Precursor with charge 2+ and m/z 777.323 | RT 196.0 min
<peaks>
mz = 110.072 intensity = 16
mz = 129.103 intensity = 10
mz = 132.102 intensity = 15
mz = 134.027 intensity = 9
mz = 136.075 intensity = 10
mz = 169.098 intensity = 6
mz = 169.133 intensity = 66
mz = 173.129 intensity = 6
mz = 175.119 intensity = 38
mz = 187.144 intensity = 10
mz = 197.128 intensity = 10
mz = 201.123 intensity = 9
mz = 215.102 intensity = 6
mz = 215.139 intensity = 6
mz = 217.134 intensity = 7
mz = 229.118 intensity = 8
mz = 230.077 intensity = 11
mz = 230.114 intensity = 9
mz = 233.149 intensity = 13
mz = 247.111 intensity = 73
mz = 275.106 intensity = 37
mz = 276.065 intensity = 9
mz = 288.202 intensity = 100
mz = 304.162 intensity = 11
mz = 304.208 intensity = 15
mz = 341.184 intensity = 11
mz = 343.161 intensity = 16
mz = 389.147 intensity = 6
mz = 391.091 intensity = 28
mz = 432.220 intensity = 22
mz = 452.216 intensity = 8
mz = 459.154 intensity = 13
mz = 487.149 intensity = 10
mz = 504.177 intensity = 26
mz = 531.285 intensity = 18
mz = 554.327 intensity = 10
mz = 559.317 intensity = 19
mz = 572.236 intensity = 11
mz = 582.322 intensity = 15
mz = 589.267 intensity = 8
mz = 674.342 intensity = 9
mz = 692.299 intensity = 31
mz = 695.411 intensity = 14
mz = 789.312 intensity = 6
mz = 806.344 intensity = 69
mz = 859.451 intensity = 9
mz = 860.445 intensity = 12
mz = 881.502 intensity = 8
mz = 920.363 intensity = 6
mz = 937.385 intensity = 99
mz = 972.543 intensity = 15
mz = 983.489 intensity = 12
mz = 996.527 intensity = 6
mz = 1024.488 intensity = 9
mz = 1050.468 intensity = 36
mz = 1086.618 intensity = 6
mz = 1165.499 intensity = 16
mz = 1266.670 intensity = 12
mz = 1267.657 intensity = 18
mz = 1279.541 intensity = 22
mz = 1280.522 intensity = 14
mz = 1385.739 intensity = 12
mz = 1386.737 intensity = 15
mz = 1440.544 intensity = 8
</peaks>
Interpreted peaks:
  937.385 y7
  247.111 a2
  806.344 y6
  175.119 y1
  275.106 b2
  1050.468 y8
  692.299 y5
  391.091 internal-C(cm)ND
  504.177 b4
  432.220 y3
  1279.541 y10
  531.285 y4
  343.161 internal-NDL
  1165.499 y9
  304.162 y2
  230.077 internal-ND
  487.149 b4-17
  276.065 internal-C(cm)N
  201.123 internal-DL-28
  229.118 internal-DL
  1440.544 y11
  389.147 b3
  920.363 y7-17
  789.312 y6-17
Best hit: LC(cm)NDLMNC(cm)VQER
Conf.: secure, 99%
Modifications: carboxymethylation on C2 and carboxymethylation on C8 | Calculated mass: 1552.6320 Da | Share of listed intensity explained: 51% | Source protein: Protein kinase C and casein kinase substrate in neurons protein 1 (PACSIN1, F7A7B8) | Measured neutral mass: 1552.631 Da | Residues whose order the peaks leave open: none

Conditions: The study's record names Callithrix jacchus and Mus musculus. Sample conditions: health: normal; time: adult; extract: postsynaptic density fraction. Proteins were proteolysed with trypsin. Instrument: Q Exactive HF-X (fragmentation by HCD).